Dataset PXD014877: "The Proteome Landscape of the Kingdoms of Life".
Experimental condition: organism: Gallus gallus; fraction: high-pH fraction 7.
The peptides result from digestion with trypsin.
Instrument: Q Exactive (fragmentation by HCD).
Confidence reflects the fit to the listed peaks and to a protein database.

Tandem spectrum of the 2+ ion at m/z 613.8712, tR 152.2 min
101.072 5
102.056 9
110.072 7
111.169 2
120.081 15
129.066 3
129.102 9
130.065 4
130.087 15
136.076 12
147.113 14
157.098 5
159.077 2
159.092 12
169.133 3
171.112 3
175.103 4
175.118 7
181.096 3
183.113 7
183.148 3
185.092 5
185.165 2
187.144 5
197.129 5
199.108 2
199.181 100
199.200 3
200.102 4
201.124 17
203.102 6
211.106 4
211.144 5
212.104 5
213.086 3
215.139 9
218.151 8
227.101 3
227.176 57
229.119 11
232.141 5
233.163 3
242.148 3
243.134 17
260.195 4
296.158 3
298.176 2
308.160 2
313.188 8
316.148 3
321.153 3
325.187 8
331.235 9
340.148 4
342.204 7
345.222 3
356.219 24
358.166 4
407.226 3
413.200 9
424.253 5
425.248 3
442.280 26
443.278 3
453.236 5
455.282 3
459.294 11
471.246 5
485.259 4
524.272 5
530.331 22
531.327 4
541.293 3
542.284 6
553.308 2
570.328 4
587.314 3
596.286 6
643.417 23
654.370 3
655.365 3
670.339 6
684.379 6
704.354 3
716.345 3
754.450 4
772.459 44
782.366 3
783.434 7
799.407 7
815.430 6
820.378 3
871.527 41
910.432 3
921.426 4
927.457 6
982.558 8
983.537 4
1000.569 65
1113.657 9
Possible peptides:
* LLEVELAQLAK (confidence 99%)
Modifications: none
Mass error: -0.3 ppm
Share of listed intensity explained: 63%
Backbone bonds with an ion: 10 of 10
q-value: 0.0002
Measured neutral mass: 1225.728 Da
Residues whose order the peaks leave open: none
Annotation: imm Q = 101.072, imm E = 102.056, y1-H2O = 129.102, y1-NH3 = 130.087, y1 = 147.113, a2 = 199.181, int(AQ) = 200.102, y2-NH3 = 201.124, int(EV-H2O) = 211.106, int(LE-CO) = 215.139, y2 = 218.151, b2 = 227.176, int(EV) = 229.119, int(QL) = 242.148, int(LE) = 243.134, int(LAQ) = 313.188, y3 = 331.235, int(LEV) = 342.204, b3 = 356.219, y4 = 459.294, int(LEVE) = 471.246, y5 = 530.331, y6 = 643.417, y7-H2O = 754.450, y7 = 772.459, y8 = 871.527, y9-H2O = 982.558, y9-NH3 = 983.537, y9 = 1000.569, y10 = 1113.657
Probably co-isolated: NPLVYLDVGADNQPLGR (3+, m/z 614.32): y1 = 175.118, b2 = 212.104, y2 = 232.141, b3 = 325.187, b4 = 424.253, y4 = 442.280, y6 = 684.379, y7 = 799.407, b7 = 815.430